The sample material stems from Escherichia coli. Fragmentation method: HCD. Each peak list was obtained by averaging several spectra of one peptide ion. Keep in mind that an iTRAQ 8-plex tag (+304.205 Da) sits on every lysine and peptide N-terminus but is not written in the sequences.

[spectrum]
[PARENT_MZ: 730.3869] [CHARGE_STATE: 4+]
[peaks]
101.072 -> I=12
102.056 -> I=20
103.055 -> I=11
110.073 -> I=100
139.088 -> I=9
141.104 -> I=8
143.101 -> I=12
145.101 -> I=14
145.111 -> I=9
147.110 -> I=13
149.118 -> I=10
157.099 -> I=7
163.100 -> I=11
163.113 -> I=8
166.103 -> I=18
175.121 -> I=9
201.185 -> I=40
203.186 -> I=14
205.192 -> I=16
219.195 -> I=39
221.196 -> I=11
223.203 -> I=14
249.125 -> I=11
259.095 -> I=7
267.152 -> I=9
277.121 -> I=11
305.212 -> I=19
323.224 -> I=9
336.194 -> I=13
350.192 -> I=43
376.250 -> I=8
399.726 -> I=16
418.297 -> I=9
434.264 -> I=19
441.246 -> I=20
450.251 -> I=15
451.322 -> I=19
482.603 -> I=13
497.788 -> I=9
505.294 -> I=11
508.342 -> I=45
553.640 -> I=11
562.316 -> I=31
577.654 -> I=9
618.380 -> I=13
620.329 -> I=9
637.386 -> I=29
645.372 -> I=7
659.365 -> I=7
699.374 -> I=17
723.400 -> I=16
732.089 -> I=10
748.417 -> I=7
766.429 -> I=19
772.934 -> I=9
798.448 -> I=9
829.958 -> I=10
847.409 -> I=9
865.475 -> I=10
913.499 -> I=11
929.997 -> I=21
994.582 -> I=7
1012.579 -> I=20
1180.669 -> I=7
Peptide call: EQHVTIPAHQVNAEFFEEGK, almost certain, 99%
Modifications: only the fixed ones | Molecular formula: C117[13C]14H200N34[15N]2O39 | Intensity explained: 62% | Backbone bonds with an ion: 18 of 19 | Protein: Glutamine synthetase (glnA, P0A9C5)
Explained peaks: 101.07 is imm Q, 102.06 is imm E, 110.07 is imm H, 249.13 is internal EF-CO, 259.10 is internal EE, 277.12 is internal EF, 305.21 is whole tag, 350.19 is b3^2+, 399.73 is b4^2+, 434.26 is b1, 441.25 is b5-H2O^2+, 450.25 is b5^2+, 451.32 is y1, 482.60 is b10^3+, 497.79 is b6-H2O^2+, 508.34 is y2, 553.64 is b12^3+, 562.32 is b2, 620.33 is b14^3+, 637.39 is y3, 659.37 is b9^2+, 699.37 is b3, 723.40 is b10^2+, 748.42 is y4-H2O, 766.43 is y4, 772.93 is b11^2+, 798.45 is b4, 829.96 is b12^2+, 865.48 is b13^2+, 913.50 is y5, 930.00 is b14^2+, 994.58 is b6-H2O, 1012.58 is b6, 1180.67 is b8